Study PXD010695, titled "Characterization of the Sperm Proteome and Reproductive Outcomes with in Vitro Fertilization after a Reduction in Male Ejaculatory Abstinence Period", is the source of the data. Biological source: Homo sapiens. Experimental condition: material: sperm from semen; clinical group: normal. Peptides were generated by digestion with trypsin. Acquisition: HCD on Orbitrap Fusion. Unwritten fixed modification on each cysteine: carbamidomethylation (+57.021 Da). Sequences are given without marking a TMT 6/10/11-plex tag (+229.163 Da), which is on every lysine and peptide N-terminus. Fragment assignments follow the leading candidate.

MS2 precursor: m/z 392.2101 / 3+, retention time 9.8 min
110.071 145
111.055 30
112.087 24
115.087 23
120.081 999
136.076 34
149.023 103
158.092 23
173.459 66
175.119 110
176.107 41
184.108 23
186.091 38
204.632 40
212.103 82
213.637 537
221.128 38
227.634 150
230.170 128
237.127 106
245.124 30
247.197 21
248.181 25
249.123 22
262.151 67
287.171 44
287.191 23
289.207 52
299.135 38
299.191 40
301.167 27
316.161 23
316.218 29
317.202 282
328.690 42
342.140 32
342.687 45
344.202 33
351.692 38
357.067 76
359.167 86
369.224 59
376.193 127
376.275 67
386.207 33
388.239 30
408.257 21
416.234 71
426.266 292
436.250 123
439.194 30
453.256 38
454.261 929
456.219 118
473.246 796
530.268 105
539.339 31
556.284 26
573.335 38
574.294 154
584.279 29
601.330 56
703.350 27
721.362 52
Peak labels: 175.119: y1 +R, 262.151: y2 +S, 376.193: y3 +N, 473.246: y4 +P, 237.127: y4^2, 574.294: y5 +T, 721.362: y6 +F, 317.202: b1 +S, 454.261: b2 +H, 227.634: b2^2, 601.330: b3 +F, 301.167: b3^2, 351.692: b4^2 +T, 158.092: y1-17, 245.124: y2-17, 359.167: y3-17, 456.219: y4-17, 556.284: y5-18, 703.350: y6-18, 436.250: b2-18, 342.687: b4-18^2, 289.207: a1, 426.266: a2, 573.335: a3, 386.207: precursor-18^3, 184.108: internal PN-28, 212.103: internal PN, 221.128: internal FT-28, 249.123: internal FT, 299.135: internal PNS, 110.071: immonium H, 112.087: immonium R-17, 120.081: immonium F, 230.170: intact tag
Peptide call: SHFTPNSR (confidence 0.99)
PTMs: only the fixed ones | Elemental formula: C48[13C]4H80N15[15N]O15 | Cleavages seen: 7 of 7 | Protein match: Homogentisate 1,2-dioxygenase (HGD, Q93099) | Position in protein: 432-439 | Species: Homo sapiens | Measured neutral mass: 1173.608 Da | Residues whose order the peaks leave open: none